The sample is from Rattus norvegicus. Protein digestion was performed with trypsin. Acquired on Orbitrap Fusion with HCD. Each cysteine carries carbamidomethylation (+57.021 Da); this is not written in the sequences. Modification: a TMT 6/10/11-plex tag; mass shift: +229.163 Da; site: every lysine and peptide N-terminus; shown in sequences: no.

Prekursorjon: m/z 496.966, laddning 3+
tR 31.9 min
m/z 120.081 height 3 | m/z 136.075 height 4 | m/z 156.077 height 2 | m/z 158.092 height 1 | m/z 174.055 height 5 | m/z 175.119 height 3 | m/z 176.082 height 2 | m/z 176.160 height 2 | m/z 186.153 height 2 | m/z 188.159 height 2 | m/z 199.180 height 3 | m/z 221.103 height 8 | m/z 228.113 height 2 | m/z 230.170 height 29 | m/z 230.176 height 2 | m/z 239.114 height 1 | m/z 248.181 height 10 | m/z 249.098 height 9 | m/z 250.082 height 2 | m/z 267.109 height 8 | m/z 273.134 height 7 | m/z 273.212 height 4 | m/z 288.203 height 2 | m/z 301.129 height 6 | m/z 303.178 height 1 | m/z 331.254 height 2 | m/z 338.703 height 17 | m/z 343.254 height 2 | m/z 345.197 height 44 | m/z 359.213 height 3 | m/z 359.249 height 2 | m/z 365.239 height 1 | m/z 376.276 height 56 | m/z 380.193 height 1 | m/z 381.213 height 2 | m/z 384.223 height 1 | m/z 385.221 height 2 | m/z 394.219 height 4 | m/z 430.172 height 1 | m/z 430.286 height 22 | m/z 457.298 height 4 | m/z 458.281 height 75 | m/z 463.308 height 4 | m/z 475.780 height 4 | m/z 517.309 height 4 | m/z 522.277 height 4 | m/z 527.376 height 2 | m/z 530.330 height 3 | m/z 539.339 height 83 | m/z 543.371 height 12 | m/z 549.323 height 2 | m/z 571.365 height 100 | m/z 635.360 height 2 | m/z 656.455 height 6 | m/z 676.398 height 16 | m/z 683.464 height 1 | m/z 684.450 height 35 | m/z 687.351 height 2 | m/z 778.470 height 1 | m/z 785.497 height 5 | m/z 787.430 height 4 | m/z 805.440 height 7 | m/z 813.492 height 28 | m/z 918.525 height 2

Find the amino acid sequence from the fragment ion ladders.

Precursor at m/z 496.966 and 3+, hence neutral mass 1487.876 Da.

y ions: C-terminus first, starting mass water plus a proton (19.018):
y1 376.276: +357.258 = K(+229.16)
y2 539.339: +163.063 = Y
y3 676.398: +137.059 = H
y4 805.440: +129.042 = E
y5 918.525: +113.085 = L/I
MH+ - last y ion: 570.36 = an unresolved gap

b-ion ladder, read starting at the N-terminus, from a single proton (1.007):
b1 345.197: +344.190 = D with the terminal +229.16
b2 458.281: +113.084 = L/I
b3 571.365: +113.084 = L/I
b4 684.450: +113.085 = L/I
b5 813.492: +129.042 = E
From the final b ion to the full peptide (MH+, water subtracted): 657.38 = an unresolved gap

Result: DILIEHYK, 1487.875 Da (calculated). Telling L from I takes more than these masses.

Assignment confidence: near certain, 99%
Peak annotations: b3 571.365 | y2 539.339 | b2 458.281 | y1 376.276 | b1 345.197 | b4 684.450 | tag ion 230.170 | b5 813.492 | a2 430.286 | y3 2+ 338.703 | y3 676.398 | a3 543.371 | int EH-H2O 249.098 | int EH 267.109 | int HY-CO 273.134 | y4 805.440 | int HY 301.129 | a4 656.455 | a5 785.497 | Imm-Y 136.075 | y4-H2O 787.430 | b6 2+ 475.780 | y4-H2O 2+ 394.219 | y5 918.525 | y1-NH3 359.249 | int EH-CO 239.114 | int IEH 380.193 | int EHY 430.172